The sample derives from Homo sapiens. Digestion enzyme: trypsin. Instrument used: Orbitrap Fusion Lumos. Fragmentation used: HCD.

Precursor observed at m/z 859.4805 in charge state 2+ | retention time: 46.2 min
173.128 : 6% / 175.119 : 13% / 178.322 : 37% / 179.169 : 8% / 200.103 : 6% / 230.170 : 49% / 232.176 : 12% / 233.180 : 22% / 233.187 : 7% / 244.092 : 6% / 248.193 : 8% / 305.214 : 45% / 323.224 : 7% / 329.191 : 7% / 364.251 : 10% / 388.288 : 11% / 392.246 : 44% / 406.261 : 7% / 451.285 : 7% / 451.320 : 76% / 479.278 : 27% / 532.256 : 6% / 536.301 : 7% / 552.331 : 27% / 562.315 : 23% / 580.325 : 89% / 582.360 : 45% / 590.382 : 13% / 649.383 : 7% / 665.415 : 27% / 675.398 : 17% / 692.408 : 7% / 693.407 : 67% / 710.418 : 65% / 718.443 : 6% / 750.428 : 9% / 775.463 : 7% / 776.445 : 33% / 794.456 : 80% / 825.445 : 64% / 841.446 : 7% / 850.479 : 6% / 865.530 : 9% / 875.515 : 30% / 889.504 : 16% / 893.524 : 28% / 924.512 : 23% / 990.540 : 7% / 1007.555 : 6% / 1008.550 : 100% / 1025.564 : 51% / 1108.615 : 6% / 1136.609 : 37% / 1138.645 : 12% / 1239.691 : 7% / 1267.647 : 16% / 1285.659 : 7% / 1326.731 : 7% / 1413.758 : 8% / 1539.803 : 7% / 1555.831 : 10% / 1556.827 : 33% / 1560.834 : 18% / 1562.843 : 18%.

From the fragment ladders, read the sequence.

Given a precursor m/z of 859.4805 and a charge of 2+, the neutral mass equals 1716.946 Da.

y-ion ladder, read starting at the C-terminus, from H2O plus a proton (19.018):
y1 451.320: +432.302 = K(+304.21)
y2 582.360: +131.040 = M
y3 710.418: +128.058 = Q
y4 825.445: +115.027 = D
y5 924.512: +99.067 = V
y6 1025.564: +101.052 = T
y7 1138.645: +113.081 = L/I
y8 1239.691: +101.046 = T
y9 1326.731: +87.040 = S
Between the last y ion and the whole peptide (MH+): 391.22 = S with the terminal +304.21

Series: b; read from: N-terminus; start: a proton (1.007):
b1 392.246: +391.239 = S with the terminal +304.21
b2 479.278: +87.032 = S
b3 580.325: +101.047 = T
b4 693.407: +113.082 = L/I
b5 794.456: +101.049 = T
b6 893.524: +99.068 = V
b7 1008.550: +115.026 = D
b8 1136.609: +128.059 = Q
b9 1267.647: +131.038 = M
(MH+ - H2O) less the final b ion: 432.30 = K(+304.21)

Peptide matched to the spectrum: [TMTpro]-SSTITVDQMK[TMTpro], computed mass 1716.958 Da. The mass differences alone cannot distinguish L from I.

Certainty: high
Matched peaks: {"y1": 451.320, "y2": 582.360, "y3": 710.418, "y4": 825.445, "y5": 924.512, "y6": 1025.564, "y7": 1138.645, "y8": 1239.691, "y9": 1326.731, "b1": 392.246, "b2": 479.278, "b3": 580.325, "b4": 693.407, "b5": 794.456, "b6": 893.524, "b7": 1008.550, "b8": 1136.609, "b9": 1267.647, "y3-H2O": 692.408, "y6-H2O": 1007.555, "b3-H2O": 562.315, "b4-H2O": 675.398, "b5-H2O": 776.445, "b6-H2O": 875.515, "b7-H2O": 990.540, "a1": 364.251, "a2": 451.285, "a3": 552.331, "a4": 665.415, "a6": 865.530, "a8": 1108.615, "p-H2O++": 850.479, "internal DQ": 244.092, "intact tag": 305.214}